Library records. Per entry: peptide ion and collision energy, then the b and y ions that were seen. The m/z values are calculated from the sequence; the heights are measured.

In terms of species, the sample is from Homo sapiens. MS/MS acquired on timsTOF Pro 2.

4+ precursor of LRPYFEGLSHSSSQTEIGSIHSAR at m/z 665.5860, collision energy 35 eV
235.627	53	y4(2+)
333.188	18	y3
335.685	68	y6(2+)
364.196	23	y7(2+)
420.738	39	y8(2+)
432.224	61	b7(2+)
470.247	50	y4
488.766	44	b8(2+)
530.309	18	b4
583.331	34	y5
600.812	35	b10(2+)
643.328	18	y12(2+)
644.328	63	b11(2+)
670.363	16	y6
677.377	20	b5
686.844	30	y13(2+)
687.844	8	b12(2+)
727.385	100	y7
730.360	22	y14(2+)
731.360	74	b13(2+)
795.389	50	b14(2+)
806.420	29	b6
840.469	59	y8
845.913	36	b15(2+)
863.441	41	b7
910.434	24	b16(2+)
969.511	26	y9
976.525	34	b8
1039.003	51	b19(2+)
1063.557	25	b9
1065.514	43	y20(2+)
1070.559	9	y10
1200.616	22	b10
1372.682	9	y13
1374.680	22	b12

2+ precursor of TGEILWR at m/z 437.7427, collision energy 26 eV
288.119	62	b3
361.198	20	y2
401.203	29	b4
474.282	35	y3
587.366	100	y4
716.409	42	y5
773.430	49	y6

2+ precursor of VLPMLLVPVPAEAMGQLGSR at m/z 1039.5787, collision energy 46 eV
554.337	54	b5
667.421	80	b6
766.490	82	b7
819.414	20	y8
1116.547	60	y11
1215.615	56	y12
1312.668	100	y13